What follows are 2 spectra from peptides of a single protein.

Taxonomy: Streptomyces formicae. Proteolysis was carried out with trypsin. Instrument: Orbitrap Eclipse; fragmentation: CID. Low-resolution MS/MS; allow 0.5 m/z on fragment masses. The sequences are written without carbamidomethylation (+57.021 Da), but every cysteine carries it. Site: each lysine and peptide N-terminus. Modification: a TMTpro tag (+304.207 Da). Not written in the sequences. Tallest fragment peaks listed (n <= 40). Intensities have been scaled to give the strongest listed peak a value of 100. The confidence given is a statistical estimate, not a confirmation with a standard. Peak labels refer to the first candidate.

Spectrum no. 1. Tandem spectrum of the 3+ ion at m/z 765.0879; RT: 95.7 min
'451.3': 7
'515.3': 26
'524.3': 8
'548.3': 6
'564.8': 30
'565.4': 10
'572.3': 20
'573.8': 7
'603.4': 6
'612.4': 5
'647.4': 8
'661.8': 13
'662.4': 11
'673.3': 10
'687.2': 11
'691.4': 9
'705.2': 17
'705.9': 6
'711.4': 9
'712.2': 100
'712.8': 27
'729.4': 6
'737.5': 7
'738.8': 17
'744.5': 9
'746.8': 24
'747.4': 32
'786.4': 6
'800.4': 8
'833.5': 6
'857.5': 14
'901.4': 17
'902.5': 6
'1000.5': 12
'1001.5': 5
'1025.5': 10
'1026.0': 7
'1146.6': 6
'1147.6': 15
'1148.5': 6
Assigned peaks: {"y5": 687.2, "y6": 800.4, "y7": 901.4, "y7^2+": 451.3, "y8": 1000.5, "y9": 1147.6, "b5": 833.5, "b8": 1146.6, "b9^2+": 647.4, "b11^2+": 747.4, "b8-H2O^2+": 564.8, "b7^2+ or y13-H2O^3+": 524.3, "y4 or b3-H2O": 572.3, "y7 isotope": 902.5, "y8 isotope": 1001.5, "y9 isotope": 1148.5}
Top hit: ALTDQLTVFVTIDPYHR [0.99]

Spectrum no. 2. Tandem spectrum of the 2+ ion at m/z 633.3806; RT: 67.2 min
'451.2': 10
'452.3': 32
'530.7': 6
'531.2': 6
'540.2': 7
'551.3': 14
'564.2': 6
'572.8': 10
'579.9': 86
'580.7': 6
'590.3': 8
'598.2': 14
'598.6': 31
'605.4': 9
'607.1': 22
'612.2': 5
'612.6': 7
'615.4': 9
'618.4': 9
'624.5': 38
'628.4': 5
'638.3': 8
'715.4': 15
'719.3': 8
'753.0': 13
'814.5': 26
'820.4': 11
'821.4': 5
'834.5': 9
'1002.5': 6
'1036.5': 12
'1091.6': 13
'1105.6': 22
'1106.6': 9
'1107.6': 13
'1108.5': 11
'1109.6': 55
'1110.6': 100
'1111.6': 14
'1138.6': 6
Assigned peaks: {"y5": 531.2, "y6": 628.4, "y7": 715.4, "y8": 814.5, "b1": 452.3, "b2": 551.3, "b3": 638.3, "b5": 834.5, "b8": 1091.6, "b7-H2O": 1002.5, "precursor-H2O^2+": 624.5}
Top hit: FVSPVSVAR [0.99]

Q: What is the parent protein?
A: Polysaccharide lyase, family 8 (KY5_6364, A0A291QIH0).

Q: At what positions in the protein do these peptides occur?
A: ALTDQLTVFVTIDPYHR (239-255), FVSPVSVAR (389-397).

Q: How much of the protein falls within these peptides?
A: Covered: 26 of 848 residues = 3%.